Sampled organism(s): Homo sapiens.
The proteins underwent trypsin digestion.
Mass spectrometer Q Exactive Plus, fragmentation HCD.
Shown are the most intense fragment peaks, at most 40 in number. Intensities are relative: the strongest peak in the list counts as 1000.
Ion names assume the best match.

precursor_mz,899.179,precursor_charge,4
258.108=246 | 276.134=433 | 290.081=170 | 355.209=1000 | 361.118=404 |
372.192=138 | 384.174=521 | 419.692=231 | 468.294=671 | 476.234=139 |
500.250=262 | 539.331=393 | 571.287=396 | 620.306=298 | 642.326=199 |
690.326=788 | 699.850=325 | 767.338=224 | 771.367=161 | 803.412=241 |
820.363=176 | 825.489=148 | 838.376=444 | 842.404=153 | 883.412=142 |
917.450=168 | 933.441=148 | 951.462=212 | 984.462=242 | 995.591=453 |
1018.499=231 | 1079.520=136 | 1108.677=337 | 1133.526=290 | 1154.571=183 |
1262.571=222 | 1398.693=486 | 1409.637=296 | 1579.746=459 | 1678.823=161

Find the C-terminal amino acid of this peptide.
Lysine [K].

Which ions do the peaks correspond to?
| m/z | ion |
|---|---|
| 258.108 | int(QE) |
| 276.134 | b2 |
| 290.081 | int(C(cam)E) |
| 355.209 | y3 |
| 361.118 | int(EAC(cam)) |
| 468.294 | y4 |
| 539.331 | y5 |
| 620.306 | b6 |
| 690.326 | y6 |
| 767.338 | b7 |
| 803.412 | y7 |
| 820.363 | b8-18 |
| 838.376 | b8 |
| 917.450 | y8 |
| 951.462 | b9 |
| 1018.499 | y9 |
| 1079.520 | b10 |
| 1133.526 | y10 |
| 1262.571 | y11 |
| 1409.637 | y12 |
| 1579.746 | y14 |
| 1678.823 | y15 |

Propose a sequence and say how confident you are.
1. FQSSAVM(ox)ALQEAC(cam)EAYLVGLFEDTNLC(triox)AIHAK	probable, 90%

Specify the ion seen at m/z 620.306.
The identity of the m/z 620.306 peak is b6: the first 6 residues (FQSSAV), charge 1+.

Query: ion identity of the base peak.
m/z 355.209 is identified as y3, representing the last 3 residues (HAK), charge 1+.

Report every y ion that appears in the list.
y3, y4, y5, y6, y7, y8, y9, y10, y11, y12, y14 and y15.

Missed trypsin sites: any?
No site was missed.